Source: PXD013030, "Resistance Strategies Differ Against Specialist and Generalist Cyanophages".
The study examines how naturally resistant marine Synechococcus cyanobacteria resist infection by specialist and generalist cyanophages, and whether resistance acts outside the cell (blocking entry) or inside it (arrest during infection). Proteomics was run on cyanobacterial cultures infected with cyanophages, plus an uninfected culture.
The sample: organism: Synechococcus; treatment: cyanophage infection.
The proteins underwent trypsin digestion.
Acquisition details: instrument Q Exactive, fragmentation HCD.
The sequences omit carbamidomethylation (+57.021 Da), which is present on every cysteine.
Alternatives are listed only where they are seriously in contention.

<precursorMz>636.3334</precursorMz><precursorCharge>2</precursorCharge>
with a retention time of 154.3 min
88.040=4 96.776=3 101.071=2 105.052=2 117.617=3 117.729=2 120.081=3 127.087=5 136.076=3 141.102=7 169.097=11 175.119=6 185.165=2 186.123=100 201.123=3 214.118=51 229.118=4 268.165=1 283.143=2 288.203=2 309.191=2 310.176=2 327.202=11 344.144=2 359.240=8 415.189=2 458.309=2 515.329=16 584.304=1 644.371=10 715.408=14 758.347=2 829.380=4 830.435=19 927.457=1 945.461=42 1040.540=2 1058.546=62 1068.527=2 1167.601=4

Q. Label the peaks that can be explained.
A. 175.119 [y1] | 288.203 [y2] | 359.240 [y3] | 458.309 [y4] | 515.329 [y5] | 644.371 [y6] | 715.408 [y7] | 830.435 [y8] | 945.461 [y9] | 1058.546 [y10] | 214.118 [b2] | 327.202 [b3] | 927.457 [y9-H2O] | 1040.540 [y10-H2O] | 309.191 [b3-H2O] | 310.176 [b3-NH3] | 186.123 [a2] | 201.123 [internal-LD-CO] | 229.118 [internal-LD] | 344.144 [internal-LDD] | 88.040 [imm. D]

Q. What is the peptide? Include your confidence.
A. NVLDDAEGVALR
Assignment confidence: 0.99

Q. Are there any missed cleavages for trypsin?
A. There are none.

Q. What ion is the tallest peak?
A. m/z: 186.123 | Ion: a2 | Description: the first 2 residues (NV), charge 1+, minus CO

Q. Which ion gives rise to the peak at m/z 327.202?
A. The ion observed at m/z 327.202 is b3. It represents the first 3 residues (NVL), charge 1+.

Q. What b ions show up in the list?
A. b2 and b3.